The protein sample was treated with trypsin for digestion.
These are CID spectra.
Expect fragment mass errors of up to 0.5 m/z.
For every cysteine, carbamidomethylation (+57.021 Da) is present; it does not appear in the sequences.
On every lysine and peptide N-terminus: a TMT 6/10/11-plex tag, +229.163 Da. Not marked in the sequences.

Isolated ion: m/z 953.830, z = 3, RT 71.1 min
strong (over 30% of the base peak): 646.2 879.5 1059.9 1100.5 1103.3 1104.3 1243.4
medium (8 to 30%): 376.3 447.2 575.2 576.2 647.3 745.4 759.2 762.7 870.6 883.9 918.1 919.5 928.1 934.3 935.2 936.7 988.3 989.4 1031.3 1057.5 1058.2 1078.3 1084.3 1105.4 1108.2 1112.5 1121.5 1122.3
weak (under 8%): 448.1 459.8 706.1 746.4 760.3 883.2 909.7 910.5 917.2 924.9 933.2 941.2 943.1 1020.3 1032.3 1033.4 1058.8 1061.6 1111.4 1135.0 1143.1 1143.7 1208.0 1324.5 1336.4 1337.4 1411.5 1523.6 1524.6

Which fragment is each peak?
y1 376.3; y2 447.2; y2 13C 448.1; y3 575.2; y4 or b3 646.2; b11 2+ 706.1; y5 745.4; y5 13C 746.4; b4 759.2; b4 13C 760.3; b12 2+ 762.7; b6 917.2; y16 2+ 936.7; b7 988.3; b7 13C 989.4; y8 1020.3; b18 2+ 1058.2; b8 1103.3; b20 2+ 1143.1; y11 1336.4; b12 1523.6

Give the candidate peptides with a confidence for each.
QCQISAADPPLLSNDSGMVAQAK
Chance of being right: 99%

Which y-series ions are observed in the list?
y1, y2, y3, y5, y8, y11 and y16.

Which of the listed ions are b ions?
b4, b6, b7, b8, b11, b12, b18 and b20.

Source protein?
G-protein coupled receptor-associated sorting protein 1 (Gprasp1, Q5U4C1), residues 109 to 131.